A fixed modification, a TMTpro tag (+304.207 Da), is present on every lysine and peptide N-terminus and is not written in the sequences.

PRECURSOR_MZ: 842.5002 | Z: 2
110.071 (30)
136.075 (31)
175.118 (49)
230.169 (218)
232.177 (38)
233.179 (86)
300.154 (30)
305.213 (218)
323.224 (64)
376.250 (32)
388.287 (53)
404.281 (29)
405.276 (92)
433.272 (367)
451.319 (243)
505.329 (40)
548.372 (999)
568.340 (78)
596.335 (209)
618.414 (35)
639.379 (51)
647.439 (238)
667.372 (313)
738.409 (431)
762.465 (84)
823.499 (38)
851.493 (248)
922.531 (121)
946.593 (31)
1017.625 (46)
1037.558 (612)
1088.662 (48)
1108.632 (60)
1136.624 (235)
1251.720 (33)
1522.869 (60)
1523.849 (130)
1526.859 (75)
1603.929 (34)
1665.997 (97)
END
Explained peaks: 451.319 is y1, 548.372 is y2, 647.439 is y3, 762.465 is y4, 946.593 is y6, 1017.625 is y7, 1088.662 is y8, 1251.720 is y9, 433.272 is b1, 596.335 is b2, 667.372 is b3, 738.409 is b4, 851.493 is b5, 922.531 is b6, 1037.558 is b7, 1136.624 is b8, 405.276 is a1, 568.340 is a2, 639.379 is a3, 823.499 is a5, 1108.632 is a8, 300.154 is int. LAD, 136.075 is Imm-Y, 305.213 is tag ion
Sequence: QYAALADVPK
Certainty: 0.99
Other candidates: none close
Modified residues: only the fixed ones
Chemical formula: C65[13C]14H128N14[15N]4O21
Monoisotopic mass: 1682.9853 Da
Precursor error: +0.4 ppm
Explained intensity: 82%
Backbone bonds with an ion: 9 of 9

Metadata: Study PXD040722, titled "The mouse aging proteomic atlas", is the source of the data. Species: Mus musculus. Sample conditions: strain: C57BL/6J; genotype: wild type; mixed in run: ages 6, 15, 24 and 30 months. Proteins were cut into peptides with trypsin. Analysis was carried out on Orbitrap Fusion Lumos.